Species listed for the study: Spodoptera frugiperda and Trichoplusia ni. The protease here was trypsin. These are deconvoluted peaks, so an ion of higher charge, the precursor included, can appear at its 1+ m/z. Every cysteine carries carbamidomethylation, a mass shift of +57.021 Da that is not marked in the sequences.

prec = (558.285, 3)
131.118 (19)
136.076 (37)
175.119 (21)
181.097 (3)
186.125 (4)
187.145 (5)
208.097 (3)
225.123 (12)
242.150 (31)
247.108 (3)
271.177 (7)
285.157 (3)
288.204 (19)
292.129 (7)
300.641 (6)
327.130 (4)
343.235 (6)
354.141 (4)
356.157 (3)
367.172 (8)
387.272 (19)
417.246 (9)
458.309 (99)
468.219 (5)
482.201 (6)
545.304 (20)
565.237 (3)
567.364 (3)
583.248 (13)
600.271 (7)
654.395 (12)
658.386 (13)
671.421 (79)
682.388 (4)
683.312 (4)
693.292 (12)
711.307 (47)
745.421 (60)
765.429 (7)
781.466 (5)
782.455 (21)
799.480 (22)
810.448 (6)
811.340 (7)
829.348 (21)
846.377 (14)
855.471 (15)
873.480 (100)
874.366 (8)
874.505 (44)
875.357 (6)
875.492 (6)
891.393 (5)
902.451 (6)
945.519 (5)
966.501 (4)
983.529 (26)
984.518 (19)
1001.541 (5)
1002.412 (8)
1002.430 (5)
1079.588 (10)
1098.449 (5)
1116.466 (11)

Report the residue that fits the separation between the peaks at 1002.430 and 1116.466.
A residue mass of 114.043, that of asparagine (N), matches the observed gap of 114.036.

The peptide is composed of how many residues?
14 residues in total.

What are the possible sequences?
TQHTDQYQNVAVLR - 99%

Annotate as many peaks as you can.
m/z 136.076: immonium Y
m/z 175.119: y_1
m/z 271.177: y_2-NH3
m/z 285.157: internal-NVA
m/z 288.204: y_2
m/z 292.129: b_5++
m/z 354.141: internal-HTD
m/z 356.157: b_6++
m/z 367.172: b_3
m/z 387.272: y_3
m/z 458.309: y_4
m/z 468.219: b_4
m/z 482.201: internal-QHTD
m/z 565.237: b_5-H2O
m/z 583.248: b_5
m/z 654.395: y_6-NH3
m/z 671.421: y_6
m/z 683.312: a_6
m/z 693.292: b_6-H2O
m/z 711.307: b_6
m/z 782.455: y_7-NH3
m/z 799.480: y_7
m/z 846.377: a_7
m/z 874.366: b_7
m/z 945.519: y_8-NH3
m/z 1002.430: b_8
m/z 1116.466: b_9

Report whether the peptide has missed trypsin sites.
No site was missed.